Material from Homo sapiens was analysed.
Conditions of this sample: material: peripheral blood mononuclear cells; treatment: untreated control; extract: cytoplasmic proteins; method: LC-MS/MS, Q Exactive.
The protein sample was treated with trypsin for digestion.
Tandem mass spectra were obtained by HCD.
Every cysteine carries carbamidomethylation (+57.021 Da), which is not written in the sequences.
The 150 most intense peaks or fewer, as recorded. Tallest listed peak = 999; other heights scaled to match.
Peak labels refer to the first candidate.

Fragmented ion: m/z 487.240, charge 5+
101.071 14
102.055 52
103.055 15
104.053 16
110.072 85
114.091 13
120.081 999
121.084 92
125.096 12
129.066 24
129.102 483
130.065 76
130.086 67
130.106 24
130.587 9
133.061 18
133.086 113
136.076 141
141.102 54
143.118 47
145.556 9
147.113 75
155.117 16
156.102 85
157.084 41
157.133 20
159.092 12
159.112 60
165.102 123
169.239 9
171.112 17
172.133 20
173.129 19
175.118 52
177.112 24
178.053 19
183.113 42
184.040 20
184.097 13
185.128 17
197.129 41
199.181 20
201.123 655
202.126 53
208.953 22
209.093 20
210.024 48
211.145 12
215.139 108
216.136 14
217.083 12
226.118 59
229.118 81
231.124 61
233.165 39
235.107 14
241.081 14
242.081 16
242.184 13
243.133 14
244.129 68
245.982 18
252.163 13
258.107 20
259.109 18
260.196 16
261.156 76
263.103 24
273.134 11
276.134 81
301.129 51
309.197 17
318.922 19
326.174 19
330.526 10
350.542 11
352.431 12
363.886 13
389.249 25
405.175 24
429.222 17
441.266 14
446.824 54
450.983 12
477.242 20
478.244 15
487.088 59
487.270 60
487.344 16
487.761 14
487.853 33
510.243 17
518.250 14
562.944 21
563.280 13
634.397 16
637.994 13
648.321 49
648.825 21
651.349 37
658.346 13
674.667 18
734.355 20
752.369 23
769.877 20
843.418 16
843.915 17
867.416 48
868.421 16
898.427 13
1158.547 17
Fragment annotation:
147.11,y(1) +K
261.16,y(2) +N
389.25,y(3) +K
651.35,y(5) +FD
326.17,y(5)^2+
867.42,y(7) +TD
648.32,y(10)^2+ +HYK
769.88,y(12)^2+ +DK
843.42,y(13)^2+ +F
229.12,b(2) +DI
129.10,y(1)-H2O
130.09,y(1)-NH3
244.13,y(2)-NH3
201.12,a(2)
215.14,internal-EI-CO
217.08,internal-TD
235.11,internal-FD-CO
243.13,internal-EI
263.10,internal-FD
273.13,internal-HY-CO
301.13,internal-HY
429.22,internal-KHY
102.06,E immonium
110.07,H immonium
120.08,F immonium
136.08,Y immonium
121.08,F immonium 13C
130.11,y(1)-H2O 13C
202.13,a(2) 13C
648.83,y(10)^2+ 13C
843.92,y(13)^2+ 13C
868.42,y(7) 13C
Possible sequences:
* DIFQ(deam)EIFDKHYKTDFDKNK (0.85)
* DIFQEIFDKHYKTDFDKNK selected as M+1 (0.15)
Modified residues: deamidation on Q4
Monoisotopic mass: 2431.1696 Da
Bonds covered: 9 of 18
Source protein: Isocitrate dehydrogenase [NADP], mitochondrial (IDH2, P48735)
Position in protein: 264-282
Taxon: Homo sapiens
Observed mass: 2431.164 Da